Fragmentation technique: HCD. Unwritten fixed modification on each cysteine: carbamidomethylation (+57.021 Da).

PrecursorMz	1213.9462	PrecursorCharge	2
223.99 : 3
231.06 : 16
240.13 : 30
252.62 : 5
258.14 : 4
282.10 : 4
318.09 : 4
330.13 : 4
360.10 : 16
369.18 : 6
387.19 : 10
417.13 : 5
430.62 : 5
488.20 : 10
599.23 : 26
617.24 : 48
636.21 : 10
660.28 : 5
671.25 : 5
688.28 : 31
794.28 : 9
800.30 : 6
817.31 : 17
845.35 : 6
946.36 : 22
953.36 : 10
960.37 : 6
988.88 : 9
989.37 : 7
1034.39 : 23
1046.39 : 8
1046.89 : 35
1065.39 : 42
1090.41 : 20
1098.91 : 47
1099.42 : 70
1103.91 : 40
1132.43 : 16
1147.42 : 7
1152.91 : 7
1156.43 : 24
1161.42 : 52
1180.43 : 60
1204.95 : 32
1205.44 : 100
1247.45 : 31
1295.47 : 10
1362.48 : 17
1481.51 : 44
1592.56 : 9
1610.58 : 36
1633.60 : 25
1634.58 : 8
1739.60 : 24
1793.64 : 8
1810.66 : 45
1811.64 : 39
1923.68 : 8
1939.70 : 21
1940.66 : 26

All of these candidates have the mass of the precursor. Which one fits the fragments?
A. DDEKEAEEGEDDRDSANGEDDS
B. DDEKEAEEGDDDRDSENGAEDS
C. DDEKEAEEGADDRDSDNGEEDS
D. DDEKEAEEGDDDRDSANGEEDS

Choose A, DDEKEAEEGEDDRDSANGEDDS. Count the b and y ions that match: 28 for A, 17 for B, 17 for C and 17 for D.

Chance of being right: 99%
Peak assignments: 231.06 (b2); 240.13 (internal EK-H2O); 258.14 (internal EK); 318.09 (y3-H2O); 330.13 (internal EAE); 360.10 (b3); 369.18 (internal EKE-H2O); 387.19 (internal EKE); 488.20 (b4); 599.23 (b5-H2O); 617.24 (b5); 636.21 (y6); 660.28 (a6); 671.25 (b6-NH3); 688.28 (b6); 794.28 (y8); 800.30 (b7-NH3); 817.31 (b7); 946.36 (b8); 953.36 (b17^2); 1034.39 (y19^2); 1046.39 (b19^2); 1065.39 (y10); 1090.41 (y20-NH3^2); 1098.91 (y20^2); 1099.42 (y20^2 iso1); 1103.91 (b20^2); 1132.43 (b10); 1147.42 (y21-H2O^2); 1152.91 (b21-NH3^2); 1156.43 (y21^2); 1161.42 (b21^2); 1180.43 (y11); 1204.95 (p-H2O^2); 1205.44 (p-NH3^2); 1247.45 (b11); 1295.47 (y12); 1362.48 (b12); 1481.51 (y14); 1592.56 (y15-H2O); 1610.58 (y15); 1633.60 (b14); 1739.60 (y16); 1793.64 (y17-NH3); 1810.66 (y17); 1939.70 (y18)